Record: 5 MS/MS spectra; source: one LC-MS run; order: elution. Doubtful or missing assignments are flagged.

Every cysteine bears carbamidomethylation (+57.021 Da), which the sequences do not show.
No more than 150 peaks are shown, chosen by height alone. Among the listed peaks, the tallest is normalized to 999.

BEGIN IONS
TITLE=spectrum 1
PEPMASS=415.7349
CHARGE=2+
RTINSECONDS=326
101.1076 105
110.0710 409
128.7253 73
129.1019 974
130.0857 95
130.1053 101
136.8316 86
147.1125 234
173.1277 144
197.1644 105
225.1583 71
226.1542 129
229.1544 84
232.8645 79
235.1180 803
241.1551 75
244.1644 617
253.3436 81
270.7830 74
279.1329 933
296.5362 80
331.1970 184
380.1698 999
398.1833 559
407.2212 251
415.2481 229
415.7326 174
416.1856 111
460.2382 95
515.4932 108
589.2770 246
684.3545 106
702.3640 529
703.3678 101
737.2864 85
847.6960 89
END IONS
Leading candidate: KLEESPK - 0.99
Order not shown by the fragments: none
Assigned peaks: a1 (101.1076); y1-H2O (129.1019); y1-NH3 (130.0857); y1-H2O iso1 (130.1053); y1 (147.1125); b2-NH3 (225.1583); y2-H2O (226.1542); y2 (244.1644); y3 (331.1970); precursor-NH3++ (407.2212); precursor++ (415.7326); y4 (460.2382); y5 (589.2770); b6 (684.3545); y6 (702.3640); y6 iso1 (703.3678)

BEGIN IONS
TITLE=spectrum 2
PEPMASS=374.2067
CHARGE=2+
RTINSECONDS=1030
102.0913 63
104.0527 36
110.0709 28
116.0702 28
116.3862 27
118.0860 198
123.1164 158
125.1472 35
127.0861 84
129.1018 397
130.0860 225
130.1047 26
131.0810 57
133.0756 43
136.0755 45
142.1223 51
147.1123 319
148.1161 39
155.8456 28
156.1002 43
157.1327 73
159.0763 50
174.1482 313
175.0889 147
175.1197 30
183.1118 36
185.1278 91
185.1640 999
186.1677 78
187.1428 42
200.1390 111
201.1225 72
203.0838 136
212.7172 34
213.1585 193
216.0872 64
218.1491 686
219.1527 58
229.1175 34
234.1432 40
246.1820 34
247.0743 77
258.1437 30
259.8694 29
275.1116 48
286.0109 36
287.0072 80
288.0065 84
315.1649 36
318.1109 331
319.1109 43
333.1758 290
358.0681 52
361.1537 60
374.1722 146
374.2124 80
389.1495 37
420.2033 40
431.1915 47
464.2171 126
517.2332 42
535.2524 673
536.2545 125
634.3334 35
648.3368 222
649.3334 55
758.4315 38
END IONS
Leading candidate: VLAMDAK - 0.99
Order not shown by the fragments: none
Assigned peaks: immonium M (104.0527); y1-H2O (129.1018); y1-NH3 (130.0860); y1-H2O iso1 (130.1047); y1 (147.1123); y1 iso1 (148.1161); internal LA-CO (157.1327); internal AM-CO (175.0889); internal LA (185.1278); a2 (185.1640); a2 iso1 (186.1677); y2-H2O (200.1390); y2-NH3 (201.1225); internal AM (203.0838); b2 (213.1585); y2 (218.1491); y2 iso1 (219.1527); internal MD (247.0743); y3-H2O (315.1649); internal AMD (318.1109); internal AMD iso1 (319.1109); y3 (333.1758); internal AMDA (389.1495); internal LAMD (431.1915); y4 (464.2171); y5 (535.2524); y5 iso1 (536.2545); y6 (648.3368)

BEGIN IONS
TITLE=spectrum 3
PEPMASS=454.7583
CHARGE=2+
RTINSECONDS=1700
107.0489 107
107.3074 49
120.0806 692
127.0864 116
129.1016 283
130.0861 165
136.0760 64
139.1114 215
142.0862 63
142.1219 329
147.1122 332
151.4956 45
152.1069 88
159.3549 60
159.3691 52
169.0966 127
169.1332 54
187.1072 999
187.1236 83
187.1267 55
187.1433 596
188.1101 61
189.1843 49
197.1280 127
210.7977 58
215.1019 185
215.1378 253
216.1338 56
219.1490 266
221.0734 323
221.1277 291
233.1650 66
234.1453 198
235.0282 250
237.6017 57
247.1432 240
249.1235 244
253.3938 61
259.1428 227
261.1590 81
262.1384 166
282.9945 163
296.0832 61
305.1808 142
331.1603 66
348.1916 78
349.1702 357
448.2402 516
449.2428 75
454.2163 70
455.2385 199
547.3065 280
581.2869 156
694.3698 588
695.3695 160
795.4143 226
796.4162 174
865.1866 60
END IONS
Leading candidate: ITFVVSDK - 0.99
Order not shown by the fragments: none
Assigned peaks: immonium F (120.0806); y1-H2O (129.1016); y1-NH3 (130.0861); y1 (147.1122); internal VS-H2O (169.0966); internal VS (187.1072); a2 (187.1433); b2-H2O (197.1280); b2 (215.1378); internal FV-CO (219.1490); internal TF-CO (221.1277); internal FV (247.1432); internal TF (249.1235); y2 (262.1384); y3-H2O (331.1603); internal TFV (348.1916); y3 (349.1702); y4 (448.2402); y4 iso1 (449.2428); y5 (547.3065); y6 (694.3698); y6 iso1 (695.3695); y7 (795.4143); y7 iso1 (796.4162)

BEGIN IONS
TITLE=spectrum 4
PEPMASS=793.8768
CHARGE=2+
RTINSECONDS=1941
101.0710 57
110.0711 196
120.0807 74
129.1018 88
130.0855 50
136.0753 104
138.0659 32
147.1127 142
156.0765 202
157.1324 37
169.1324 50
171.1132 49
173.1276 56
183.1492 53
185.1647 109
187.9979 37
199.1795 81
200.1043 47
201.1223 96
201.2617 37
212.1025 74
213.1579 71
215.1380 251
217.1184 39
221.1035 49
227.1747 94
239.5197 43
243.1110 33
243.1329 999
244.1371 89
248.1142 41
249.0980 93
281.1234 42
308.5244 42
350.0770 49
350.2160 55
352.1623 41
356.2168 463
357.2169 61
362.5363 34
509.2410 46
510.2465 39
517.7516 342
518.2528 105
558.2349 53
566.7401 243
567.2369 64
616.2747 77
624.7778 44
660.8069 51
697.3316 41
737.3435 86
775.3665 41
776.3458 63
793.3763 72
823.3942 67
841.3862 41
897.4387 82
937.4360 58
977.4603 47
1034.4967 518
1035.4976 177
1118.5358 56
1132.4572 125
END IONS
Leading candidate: no confident match

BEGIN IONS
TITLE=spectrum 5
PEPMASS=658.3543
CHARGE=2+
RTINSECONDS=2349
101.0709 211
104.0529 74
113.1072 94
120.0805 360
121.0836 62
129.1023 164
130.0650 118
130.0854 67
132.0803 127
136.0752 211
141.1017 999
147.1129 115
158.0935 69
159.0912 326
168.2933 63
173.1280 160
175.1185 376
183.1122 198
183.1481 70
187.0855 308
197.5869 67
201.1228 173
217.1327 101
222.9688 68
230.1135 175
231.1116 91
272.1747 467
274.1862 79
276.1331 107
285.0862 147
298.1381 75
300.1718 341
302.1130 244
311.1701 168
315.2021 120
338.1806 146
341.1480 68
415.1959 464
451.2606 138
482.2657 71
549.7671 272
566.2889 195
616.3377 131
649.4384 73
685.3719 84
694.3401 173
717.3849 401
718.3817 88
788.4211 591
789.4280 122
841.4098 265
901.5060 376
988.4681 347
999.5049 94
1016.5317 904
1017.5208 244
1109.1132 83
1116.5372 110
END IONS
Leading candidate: LWDLATNEVVR - 0.99
Order not shown by the fragments: L1-W2, N7-V9
Assigned peaks: y1-NH3 (158.0935); immonium W (159.0912); y1 (175.1185); a2 (272.1747); y2 (274.1862); b2 (300.1718); internal WD (302.1130); b3 (415.1959); y8++ (451.2606); y5 (616.3377); y6 (717.3849); y6 iso1 (718.3817); y7 (788.4211); y7 iso1 (789.4280); y8 (901.5060); y9-NH3 (999.5049); y9 (1016.5317)

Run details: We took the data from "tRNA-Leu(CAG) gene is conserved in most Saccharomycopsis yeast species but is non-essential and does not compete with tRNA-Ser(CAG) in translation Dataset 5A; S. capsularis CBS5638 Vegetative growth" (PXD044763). The specimen is from Saccharomycopsis capsularis. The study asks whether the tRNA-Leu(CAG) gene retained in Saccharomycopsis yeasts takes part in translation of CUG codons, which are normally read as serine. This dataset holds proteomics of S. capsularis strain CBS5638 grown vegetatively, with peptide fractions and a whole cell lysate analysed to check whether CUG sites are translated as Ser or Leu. The sample: strain: CBS5638; material: cells; time: 3 days (vegetative growth); medium: YPD agar. Peptides were generated by digestion with trypsin. The spectra come from Q Exactive, and fragmentation was by HCD.